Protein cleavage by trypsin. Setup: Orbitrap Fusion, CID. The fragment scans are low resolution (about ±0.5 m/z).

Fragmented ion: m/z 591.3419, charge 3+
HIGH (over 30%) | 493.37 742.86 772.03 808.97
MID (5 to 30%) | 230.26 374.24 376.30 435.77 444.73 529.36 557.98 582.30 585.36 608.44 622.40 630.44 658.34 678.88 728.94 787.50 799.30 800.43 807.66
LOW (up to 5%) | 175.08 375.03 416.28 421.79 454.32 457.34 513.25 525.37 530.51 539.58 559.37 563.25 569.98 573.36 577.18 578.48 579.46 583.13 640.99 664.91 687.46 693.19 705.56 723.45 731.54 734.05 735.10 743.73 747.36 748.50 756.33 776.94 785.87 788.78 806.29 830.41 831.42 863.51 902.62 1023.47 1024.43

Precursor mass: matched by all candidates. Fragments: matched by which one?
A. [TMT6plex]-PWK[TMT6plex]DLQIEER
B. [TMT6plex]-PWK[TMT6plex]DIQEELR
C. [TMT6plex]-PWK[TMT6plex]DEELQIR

C, [TMT6plex]-PWK[TMT6plex]DEELQIR. b and y ions matched in the spectrum: 10 for A, 11 for B and 16 for C.

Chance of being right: 99%
What each peak is: 175.08 is y1 +R, 529.36 is y4 +LQI, 658.34 is y5 +E, 787.50 is y6 +E, 902.62 is y7 +D, 630.44 is y8^2 +K[TMT6plex], 723.45 is y9^2 +W, 513.25 is b2 +[TMT6plex]-PW, 435.77 is b3^2 +K[TMT6plex], 493.37 is b4^2 +D, 557.98 is b5^2 +E, 622.40 is b6^2 +E, 678.88 is b7^2 +L, 742.86 is b8^2 +Q, 799.30 is b9^2 +I, 585.36 is p-H2O^3, 530.51 is y4 13C